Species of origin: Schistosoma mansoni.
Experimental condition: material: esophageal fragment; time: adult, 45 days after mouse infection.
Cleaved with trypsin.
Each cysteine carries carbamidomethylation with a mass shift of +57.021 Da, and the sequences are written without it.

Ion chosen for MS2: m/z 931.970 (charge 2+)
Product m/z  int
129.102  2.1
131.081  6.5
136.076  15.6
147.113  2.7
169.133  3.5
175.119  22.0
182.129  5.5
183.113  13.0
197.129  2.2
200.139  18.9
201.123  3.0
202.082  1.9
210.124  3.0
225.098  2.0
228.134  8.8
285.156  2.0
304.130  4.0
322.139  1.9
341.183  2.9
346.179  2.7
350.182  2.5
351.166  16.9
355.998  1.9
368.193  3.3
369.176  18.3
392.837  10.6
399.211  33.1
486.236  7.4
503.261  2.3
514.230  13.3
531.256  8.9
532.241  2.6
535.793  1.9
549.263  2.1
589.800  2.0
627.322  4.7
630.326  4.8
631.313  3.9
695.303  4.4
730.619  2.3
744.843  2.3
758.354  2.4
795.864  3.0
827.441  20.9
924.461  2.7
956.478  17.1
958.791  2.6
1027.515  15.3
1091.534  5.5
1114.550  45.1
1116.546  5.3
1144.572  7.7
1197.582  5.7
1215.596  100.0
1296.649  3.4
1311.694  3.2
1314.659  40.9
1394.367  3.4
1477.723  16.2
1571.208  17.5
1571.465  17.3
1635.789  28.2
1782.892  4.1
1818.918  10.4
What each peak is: 175.119 = y1 +R; 399.211 = y3 +SH; 514.230 = y4 +D; 627.322 = y5 +L; 827.441 = y7 +SL; 956.478 = y8 +E; 1027.515 = y9 +A; 1114.550 = y10 +S; 1215.596 = y11 +T; 1314.659 = y12 +V; 1477.723 = y13 +Y; 1635.789 = y15 +GT; 228.134 = b2 +QV; 285.156 = b3 +G; 549.263 = b5 +TY; 1197.582 = y11-H2O; 1296.649 = y12-H2O; 210.124 = b2-H2O; 368.193 = b4-H2O; 369.176 = b4-NH3; 531.256 = b5-H2O; 532.241 = b5-NH3; 630.326 = b6-H2O; 631.313 = b6-NH3; 200.139 = a2; 183.113 = int VT-H2O; 201.123 = int VT; 225.098 = int SH; 304.130 = int GTY-H2O; 322.139 = int GTY; 136.076 = imm Y
Hits:
1) QVGTYVTSAESLLDSHR - 0.99
Formula: C79H127N23O29
Cleavages seen: 13 of 16
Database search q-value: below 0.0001
Species: Schistosoma mansoni
Measured neutral mass: 1861.925 Da
Order taken from the database: Q1-V2, S11-L12, S15-H16